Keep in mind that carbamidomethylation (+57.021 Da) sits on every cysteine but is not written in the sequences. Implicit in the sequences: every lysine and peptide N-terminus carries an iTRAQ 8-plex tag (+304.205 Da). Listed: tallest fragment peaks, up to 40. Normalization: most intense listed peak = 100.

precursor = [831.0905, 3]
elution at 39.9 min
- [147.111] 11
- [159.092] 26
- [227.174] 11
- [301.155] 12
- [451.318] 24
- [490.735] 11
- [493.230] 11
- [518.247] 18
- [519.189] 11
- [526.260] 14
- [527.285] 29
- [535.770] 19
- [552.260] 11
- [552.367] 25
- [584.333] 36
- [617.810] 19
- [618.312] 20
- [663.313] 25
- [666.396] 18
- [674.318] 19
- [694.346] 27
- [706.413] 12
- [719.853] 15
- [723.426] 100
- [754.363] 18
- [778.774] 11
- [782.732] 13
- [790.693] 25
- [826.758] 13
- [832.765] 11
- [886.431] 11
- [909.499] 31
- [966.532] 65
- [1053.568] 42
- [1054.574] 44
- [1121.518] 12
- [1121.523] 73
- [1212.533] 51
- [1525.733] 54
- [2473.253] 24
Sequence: SCAAAGTECLISGWGNTK 99%
Modifications: only the fixed ones
Elemental formula: C91[13C]14H171N29[15N]2O34S2
Precursor mass error: +1.6 ppm
Species: Sus scrofa
Residues the ladder does not order: S1-A4, A5-C9
Matched peaks:
- Imm-W, 159.092
- LI internal, 227.174
- y1, 451.318
- y7++, 527.285
- y2, 552.367
- y3, 666.396
- b4, 694.346
- y4-NH3, 706.413
- y4, 723.426
- y5, 909.499
- y6, 966.532
- y7, 1053.568
- y7 M+1, 1054.574
- b9, 1212.533
- b12, 1525.733

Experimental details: Sample from Mus musculus. Proteins were subjected to digestion with trypsin. The instrument was 5800 TOF/TOF.